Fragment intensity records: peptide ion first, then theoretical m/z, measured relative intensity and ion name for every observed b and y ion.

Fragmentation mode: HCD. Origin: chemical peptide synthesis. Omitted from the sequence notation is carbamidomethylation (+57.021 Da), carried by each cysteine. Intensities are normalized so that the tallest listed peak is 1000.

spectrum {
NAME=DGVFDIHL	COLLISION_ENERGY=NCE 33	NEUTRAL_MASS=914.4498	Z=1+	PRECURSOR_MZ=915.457
    132.102 10 [y(1)]
    173.056 20 [b(2)]
    269.161 1000 [y(2)]
    272.124 330 [b(3)]
    382.245 180 [y(3)]
    419.193 80 [b(4)]
    497.272 100 [y(4)]
    534.219 220 [b(5)]
    644.340 60 [y(5)]
    647.304 60 [b(6)]
    784.362 130 [b(7)]
    800.430 30 [y(7)]
}

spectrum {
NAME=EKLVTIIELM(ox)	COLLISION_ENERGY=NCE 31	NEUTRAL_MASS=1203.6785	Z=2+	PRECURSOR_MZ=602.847
    166.053 1000 [y(1)]
    258.145 120 [b(2)]
    279.137 750 [y(2)]
    371.229 140 [b(3)]
    408.180 110 [y(3)]
    463.781 20 [b(8) 2+]
    470.297 160 [b(4)]
    521.264 190 [y(4)]
    634.348 40 [y(5)]
    684.429 140 [b(6)]
    735.396 40 [y(6)]
    797.513 80 [b(7)]
    926.556 150 [b(8)]
    1039.640 70 [b(9)]
}

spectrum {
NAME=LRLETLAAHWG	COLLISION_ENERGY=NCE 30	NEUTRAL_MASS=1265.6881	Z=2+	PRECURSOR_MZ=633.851
    262.119 190 [y(2)]
    270.192 20 [b(2)]
    399.178 230 [y(3)]
    399.248 40 [b(7) 2+]
    434.766 30 [b(8) 2+]
    470.215 60 [y(4)]
    503.296 890 [b(9) 2+]
    512.319 30 [b(4)]
    541.252 30 [y(5)]
    596.335 290 [b(10) 2+]
    613.367 20 [b(5)]
    726.451 40 [b(6)]
    755.383 20 [y(7)]
    797.488 170 [b(7)]
    868.525 1000 [b(8)]
    997.510 30 [y(9)]
    1005.584 400 [b(9)]
}

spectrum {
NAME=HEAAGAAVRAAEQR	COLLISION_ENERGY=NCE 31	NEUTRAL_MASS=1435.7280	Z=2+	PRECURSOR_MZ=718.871
    175.119 270 [y(1)]
    267.109 290 [b(2)]
    303.178 1000 [y(2)]
    338.146 100 [b(3)]
    409.183 100 [b(4)]
    514.783 20 [y(10) 2+]
    537.242 60 [b(6)]
    574.294 50 [y(5)]
    585.821 690 [y(12) 2+]
    608.279 30 [b(7)]
    631.815 40 [b(13) 2+]
    650.342 70 [y(13) 2+]
    863.448 50 [b(9)]
    1028.560 40 [y(10)]
    1134.565 540 [b(12)]
    1170.634 40 [y(12)]
    1262.624 120 [b(13)]
}

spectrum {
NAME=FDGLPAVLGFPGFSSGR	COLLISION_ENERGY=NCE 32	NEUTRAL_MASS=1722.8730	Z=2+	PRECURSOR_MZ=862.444
    175.119 10 [y(1)]
    263.103 200 [b(2)]
    319.172 10 [y(3)]
    320.124 640 [b(3)]
    406.204 40 [y(4)]
    433.208 50 [b(4)]
    530.261 20 [b(5)]
    601.298 20 [b(6)]
    610.294 30 [y(6)]
    646.343 120 [y(13) 2+]
    700.366 40 [b(7)]
    707.347 560 [y(7)]
    854.416 140 [y(8)]
    911.437 700 [y(9)]
    1024.521 590 [y(10)]
    1123.589 200 [y(11)]
    1194.627 110 [y(12)]
    1291.679 1000 [y(13)]
    1461.785 10 [y(15)]
}

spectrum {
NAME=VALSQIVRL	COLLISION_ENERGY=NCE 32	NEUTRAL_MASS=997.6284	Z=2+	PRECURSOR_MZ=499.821
    132.102 40 [y(1)]
    171.113 410 [b(2)]
    284.197 60 [b(3)]
    288.203 100 [y(2)]
    314.711 10 [y(5) 2+]
    358.227 20 [y(6) 2+]
    371.229 30 [b(4)]
    387.271 150 [y(3)]
    414.769 20 [y(7) 2+]
    499.287 30 [b(5)]
    500.355 250 [y(4)]
    628.414 280 [y(5)]
    715.446 1000 [y(6)]
    828.530 640 [y(7)]
    899.567 350 [y(8)]
}